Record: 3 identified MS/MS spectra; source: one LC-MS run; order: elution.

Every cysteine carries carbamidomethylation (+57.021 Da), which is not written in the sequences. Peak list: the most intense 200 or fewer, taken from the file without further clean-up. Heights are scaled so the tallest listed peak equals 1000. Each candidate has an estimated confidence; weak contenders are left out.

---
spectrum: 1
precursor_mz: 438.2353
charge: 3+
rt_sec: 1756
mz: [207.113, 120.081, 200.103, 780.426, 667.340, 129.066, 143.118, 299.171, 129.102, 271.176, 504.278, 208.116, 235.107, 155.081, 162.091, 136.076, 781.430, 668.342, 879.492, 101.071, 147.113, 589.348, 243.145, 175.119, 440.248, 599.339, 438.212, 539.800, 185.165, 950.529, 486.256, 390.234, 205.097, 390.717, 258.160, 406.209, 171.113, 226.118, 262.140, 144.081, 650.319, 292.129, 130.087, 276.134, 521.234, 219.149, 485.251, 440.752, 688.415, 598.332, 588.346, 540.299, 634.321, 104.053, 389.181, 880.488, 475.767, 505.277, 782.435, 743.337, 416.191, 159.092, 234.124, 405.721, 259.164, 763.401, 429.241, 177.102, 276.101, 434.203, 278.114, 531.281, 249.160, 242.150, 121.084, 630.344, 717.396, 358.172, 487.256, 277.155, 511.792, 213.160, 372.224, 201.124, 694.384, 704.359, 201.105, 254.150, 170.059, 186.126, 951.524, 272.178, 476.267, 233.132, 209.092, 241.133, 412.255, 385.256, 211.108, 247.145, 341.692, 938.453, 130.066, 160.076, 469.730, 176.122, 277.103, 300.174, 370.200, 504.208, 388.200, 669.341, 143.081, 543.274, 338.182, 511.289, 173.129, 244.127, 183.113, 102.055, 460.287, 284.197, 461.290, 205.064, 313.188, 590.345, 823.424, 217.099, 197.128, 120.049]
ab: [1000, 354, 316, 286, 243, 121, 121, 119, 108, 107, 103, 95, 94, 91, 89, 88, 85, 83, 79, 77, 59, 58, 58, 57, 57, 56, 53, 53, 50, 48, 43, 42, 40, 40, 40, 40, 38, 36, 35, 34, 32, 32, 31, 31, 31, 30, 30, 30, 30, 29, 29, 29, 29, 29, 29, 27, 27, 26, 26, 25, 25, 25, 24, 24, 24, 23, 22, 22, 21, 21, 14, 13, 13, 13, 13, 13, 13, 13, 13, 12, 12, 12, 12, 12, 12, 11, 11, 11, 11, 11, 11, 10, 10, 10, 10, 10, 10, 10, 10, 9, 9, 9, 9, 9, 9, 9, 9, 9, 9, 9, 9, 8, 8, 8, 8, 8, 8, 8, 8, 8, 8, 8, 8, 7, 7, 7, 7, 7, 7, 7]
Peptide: SFGAAVIYNKDK (99%)
Bond coverage: 10 of 11
Precursor neutral mass: 1311.684 Da
Peak labels:
207.11  a2
120.08  Imm-F
200.10  int. GAA
780.43  y6
667.34  y5
129.07  int. GA
143.12  int. AV-CO
299.17  int. GAAV
129.10  y1-H2O
504.28  y4
208.12  a2 isotope
235.11  b2
136.08  Imm-Y
781.43  y6 isotope
668.34  y5 isotope
879.49  y7
101.07  int. GA-CO
147.11  y1
243.15  int. NK
440.25  y7^2
539.80  y10^2
185.17  int. VI-CO
950.53  y8
390.23  y3
205.10  int. FG
390.72  y6^2
406.21  a5
171.11  int. AV
262.14  y2
650.32  y5-NH3
292.13  b3
130.09  y1-NH3
276.13  int. FGA
521.23  int. YNKD
440.75  y7^2 isotope
540.30  y10^2 isotope
880.49  y7 isotope
475.77  y8^2
505.28  y4 isotope
782.44  y6 2nd isotope
416.19  b5-H2O
763.40  y6-NH3
177.10  int. FG-CO
434.20  b5
278.11  int. YN
531.28  y10-NH3^2
249.16  int. IY-CO
242.15  int. AAV
121.08  Imm-F isotope
358.17  int. NKD
277.16  int. IY
213.16  int. VI
372.22  y3-H2O
201.11  int. GAA isotope
951.52  y8 isotope
476.27  y8^2 isotope
300.17  int. GAAV isotope
669.34  y5 2nd isotope
143.08  int. AA
511.29  y9^2
244.13  y2-H2O
284.20  int. AVI
217.10  b2-H2O

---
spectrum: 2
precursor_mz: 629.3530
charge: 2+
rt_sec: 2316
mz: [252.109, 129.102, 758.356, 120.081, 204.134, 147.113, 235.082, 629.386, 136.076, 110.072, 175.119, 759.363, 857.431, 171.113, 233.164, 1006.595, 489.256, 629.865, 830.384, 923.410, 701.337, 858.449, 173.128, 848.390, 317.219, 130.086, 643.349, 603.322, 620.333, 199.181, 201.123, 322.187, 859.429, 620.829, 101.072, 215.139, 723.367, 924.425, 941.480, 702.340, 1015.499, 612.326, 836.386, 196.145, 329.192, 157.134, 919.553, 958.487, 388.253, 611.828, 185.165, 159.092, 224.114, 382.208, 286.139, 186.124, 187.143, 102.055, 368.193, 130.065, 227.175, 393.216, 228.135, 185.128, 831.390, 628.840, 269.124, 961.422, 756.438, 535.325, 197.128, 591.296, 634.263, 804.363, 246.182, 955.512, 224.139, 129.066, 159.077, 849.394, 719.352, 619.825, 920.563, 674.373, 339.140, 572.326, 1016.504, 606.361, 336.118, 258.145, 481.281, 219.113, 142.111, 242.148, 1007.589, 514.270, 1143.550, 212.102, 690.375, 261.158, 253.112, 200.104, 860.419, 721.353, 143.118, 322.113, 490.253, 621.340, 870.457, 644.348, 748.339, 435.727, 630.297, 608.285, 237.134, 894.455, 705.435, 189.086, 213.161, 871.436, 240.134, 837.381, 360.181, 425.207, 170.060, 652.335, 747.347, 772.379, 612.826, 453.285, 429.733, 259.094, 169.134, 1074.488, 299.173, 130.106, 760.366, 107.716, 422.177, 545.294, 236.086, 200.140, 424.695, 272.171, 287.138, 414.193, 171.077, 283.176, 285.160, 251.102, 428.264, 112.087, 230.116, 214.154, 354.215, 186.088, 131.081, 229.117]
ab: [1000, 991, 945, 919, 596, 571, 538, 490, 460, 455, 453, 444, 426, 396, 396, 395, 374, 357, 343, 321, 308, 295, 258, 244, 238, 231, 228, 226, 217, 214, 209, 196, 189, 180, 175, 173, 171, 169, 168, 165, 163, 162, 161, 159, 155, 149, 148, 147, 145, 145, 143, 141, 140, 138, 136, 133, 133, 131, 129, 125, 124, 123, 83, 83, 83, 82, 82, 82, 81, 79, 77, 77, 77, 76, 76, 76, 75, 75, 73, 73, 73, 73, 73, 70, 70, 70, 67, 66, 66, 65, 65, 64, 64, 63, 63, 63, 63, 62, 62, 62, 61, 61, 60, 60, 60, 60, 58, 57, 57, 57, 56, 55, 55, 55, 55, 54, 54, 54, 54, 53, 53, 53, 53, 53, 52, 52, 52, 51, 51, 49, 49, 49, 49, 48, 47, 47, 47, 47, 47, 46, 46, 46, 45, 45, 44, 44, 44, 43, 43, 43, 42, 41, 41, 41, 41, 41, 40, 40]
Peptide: NHSTIVAFAIGK (98%)
Bond coverage: 10 of 11
Precursor neutral mass: 1256.691 Da
Peak labels:
252.11  b2
129.10  y1-H2O
120.08  Imm-F
204.13  y2
147.11  y1
235.08  b2-NH3
110.07  Imm-H
1006.60  y10
317.22  y3
130.09  y1-NH3
723.37  b7
941.48  b9
919.55  y9
388.25  y4
224.11  a2
186.12  y2-H2O
535.33  y5
920.56  y9 isotope
339.14  b3
572.33  y11^2
606.36  y6
242.15  int. AIG
253.11  b2 isotope
322.11  b3-NH3
870.46  b8
435.73  b8^2
705.44  y7
652.34  b6
130.11  y1-H2O isotope
422.18  b4-H2O
236.09  b2-NH3 isotope

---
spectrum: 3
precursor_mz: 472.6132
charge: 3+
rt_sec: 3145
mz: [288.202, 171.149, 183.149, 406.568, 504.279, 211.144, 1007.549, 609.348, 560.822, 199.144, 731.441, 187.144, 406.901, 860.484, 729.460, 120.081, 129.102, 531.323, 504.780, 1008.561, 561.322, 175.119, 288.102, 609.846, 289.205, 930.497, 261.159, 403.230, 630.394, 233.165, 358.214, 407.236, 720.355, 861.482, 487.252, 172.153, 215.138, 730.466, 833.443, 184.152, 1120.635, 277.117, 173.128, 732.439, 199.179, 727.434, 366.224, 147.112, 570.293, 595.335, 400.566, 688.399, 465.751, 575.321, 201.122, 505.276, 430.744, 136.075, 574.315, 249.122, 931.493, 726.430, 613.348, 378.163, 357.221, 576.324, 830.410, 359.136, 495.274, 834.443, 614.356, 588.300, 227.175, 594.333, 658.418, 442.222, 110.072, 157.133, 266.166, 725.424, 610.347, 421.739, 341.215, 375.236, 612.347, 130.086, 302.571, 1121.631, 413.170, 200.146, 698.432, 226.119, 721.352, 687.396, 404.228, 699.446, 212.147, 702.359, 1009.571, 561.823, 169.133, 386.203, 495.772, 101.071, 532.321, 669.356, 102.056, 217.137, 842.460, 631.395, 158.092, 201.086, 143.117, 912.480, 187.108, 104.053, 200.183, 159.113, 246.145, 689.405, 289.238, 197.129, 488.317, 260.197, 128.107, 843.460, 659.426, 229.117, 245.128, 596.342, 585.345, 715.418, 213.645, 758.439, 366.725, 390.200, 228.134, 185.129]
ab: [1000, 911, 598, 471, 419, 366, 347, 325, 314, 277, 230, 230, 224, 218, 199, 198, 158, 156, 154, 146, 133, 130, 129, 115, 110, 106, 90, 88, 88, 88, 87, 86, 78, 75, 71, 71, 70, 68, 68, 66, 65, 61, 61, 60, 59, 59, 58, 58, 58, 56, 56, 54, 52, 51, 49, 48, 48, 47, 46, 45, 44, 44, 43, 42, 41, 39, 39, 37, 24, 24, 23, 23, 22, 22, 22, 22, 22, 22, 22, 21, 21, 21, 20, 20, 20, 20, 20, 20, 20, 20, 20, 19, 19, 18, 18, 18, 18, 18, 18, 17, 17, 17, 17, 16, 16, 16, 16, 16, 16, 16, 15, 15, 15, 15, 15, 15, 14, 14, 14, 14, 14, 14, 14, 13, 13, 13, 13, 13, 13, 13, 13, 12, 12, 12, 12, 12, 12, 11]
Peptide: VVPLFETVKDLR (99%)
Bond coverage: 10 of 11
Precursor neutral mass: 1414.818 Da
Peak labels:
288.20  y2
171.15  a2
183.15  int. PL-CO
406.57  y10^3
504.28  y8^2
211.14  int. PL
1007.55  y8
609.35  y10^2
560.82  y9^2
199.14  b2
731.44  y6
406.90  y10^3 isotope
860.48  y7
120.08  Imm-F
531.32  y4
504.78  y8^2 isotope
1008.56  y8 isotope
561.32  y9^2 isotope
175.12  y1
609.85  y10^2 isotope
289.21  y2 isotope
261.16  int. LF
403.23  y3
630.39  y5
233.17  int. LF-CO
358.21  int. PLF
407.24  y10^3 2nd isotope
861.48  y7 isotope
487.25  int. PLFE
172.15  a2 isotope
184.15  int. PL-CO isotope
1120.64  y9
277.12  int. FE
173.13  int. TV-CO
732.44  y6 isotope
366.22  y6^2
201.12  int. TV
430.74  y7^2
249.12  int. FE-CO
378.16  int. FET
357.22  y6-H2O^2
495.27  y8-H2O^2
588.30  int. PLFET
266.17  y4^2
610.35  y10^2 2nd isotope
421.74  y7-H2O^2
1121.63  y9 isotope
200.15  b2 isotope
212.15  int. PL isotope
1009.57  y8 2nd isotope
561.82  y9^2 2nd isotope
169.13  int. VP-CO
386.20  y3-NH3
495.77  y8-H2O^2 isotope
102.06  Imm-E
631.40  y5 isotope
158.09  y1-NH3
197.13  int. VP
229.12  int. DL
366.73  y6^2 isotope
390.20  int. LFE

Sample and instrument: Peptides were produced with trypsin as the protease. Mass spectrometer: Q Exactive HF.